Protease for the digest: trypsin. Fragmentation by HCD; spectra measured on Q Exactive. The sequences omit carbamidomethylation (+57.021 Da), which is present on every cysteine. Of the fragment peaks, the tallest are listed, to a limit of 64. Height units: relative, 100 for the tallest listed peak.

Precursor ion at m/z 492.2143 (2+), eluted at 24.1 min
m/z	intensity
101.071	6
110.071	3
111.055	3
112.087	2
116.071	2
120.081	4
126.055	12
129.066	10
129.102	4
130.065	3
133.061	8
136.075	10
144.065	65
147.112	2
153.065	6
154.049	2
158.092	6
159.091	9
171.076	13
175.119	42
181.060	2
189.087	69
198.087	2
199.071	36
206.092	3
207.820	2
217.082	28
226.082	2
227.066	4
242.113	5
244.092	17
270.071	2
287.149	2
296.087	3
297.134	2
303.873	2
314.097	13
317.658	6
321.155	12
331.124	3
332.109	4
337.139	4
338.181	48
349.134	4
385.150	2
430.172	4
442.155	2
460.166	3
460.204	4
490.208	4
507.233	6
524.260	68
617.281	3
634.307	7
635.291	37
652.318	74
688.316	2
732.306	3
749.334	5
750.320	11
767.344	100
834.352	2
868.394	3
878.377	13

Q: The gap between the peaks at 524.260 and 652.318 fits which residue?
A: The difference is 128.058, which corresponds to glutamine (Q), residue mass 128.059.

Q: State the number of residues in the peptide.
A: Residue count: 7.

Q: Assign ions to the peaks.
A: 175.119 [y1] | 338.181 [y2] | 524.260 [y3] | 652.318 [y4] | 767.344 [y5] | 868.394 [y6] | 217.082 [b2] | 332.109 [b3] | 460.166 [b4] | 158.092 [y1-NH3] | 321.155 [y2-NH3] | 507.233 [y3-NH3] | 634.307 [y4-H2O] | 635.291 [y4-NH3] | 749.334 [y5-H2O] | 750.320 [y5-NH3] | 199.071 [b2-H2O] | 314.097 [b3-H2O] | 442.155 [b4-H2O] | 189.087 [a2] | 244.092 [int DQ] | 430.172 [int DQW] | 101.071 [Q immonium] | 112.087 [R-NH3 immonium] | 136.075 [Y immonium] | 159.091 [W immonium]

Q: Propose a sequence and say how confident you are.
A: DTDQWYR
Probability correct: 0.99

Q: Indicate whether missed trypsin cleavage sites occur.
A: No missed sites.

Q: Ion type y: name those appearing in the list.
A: y1, y2, y3, y4, y5 and y6.

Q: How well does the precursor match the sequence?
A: The calculated value is m/z 492.2145, and the resulting error is -0.4 ppm.